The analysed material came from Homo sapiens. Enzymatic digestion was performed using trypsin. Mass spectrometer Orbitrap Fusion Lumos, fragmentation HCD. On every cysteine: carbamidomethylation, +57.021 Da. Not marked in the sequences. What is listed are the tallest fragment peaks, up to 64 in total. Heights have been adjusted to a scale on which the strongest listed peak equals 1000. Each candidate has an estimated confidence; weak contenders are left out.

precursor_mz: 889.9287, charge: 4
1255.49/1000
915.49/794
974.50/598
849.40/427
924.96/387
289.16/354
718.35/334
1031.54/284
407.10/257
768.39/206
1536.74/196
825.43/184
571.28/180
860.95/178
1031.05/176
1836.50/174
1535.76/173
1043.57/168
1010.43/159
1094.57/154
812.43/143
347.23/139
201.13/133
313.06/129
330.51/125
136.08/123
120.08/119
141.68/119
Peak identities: 289.16 -> y2 | 915.49 -> y8 | 1043.57 -> y9 | 1535.76 -> y13 | 768.39 -> y13++ | 924.96 -> y16++ | 974.50 -> y17++ | 1031.05 -> y18++ | 571.28 -> b5 | 718.35 -> b6 | 849.40 -> b7 | 1255.49 -> b10 | 201.13 -> int IS | 407.10 -> int CMD | 120.08 -> immonium F
Interpretation: RGEDLFMCMDIQLVEALCGFQKPISTLDNR, probability 90%
PTMs: only the fixed ones; Precursor error: -3.5 ppm; Cleavages seen: 11 of 29; Precursor neutral mass: 3555.686 Da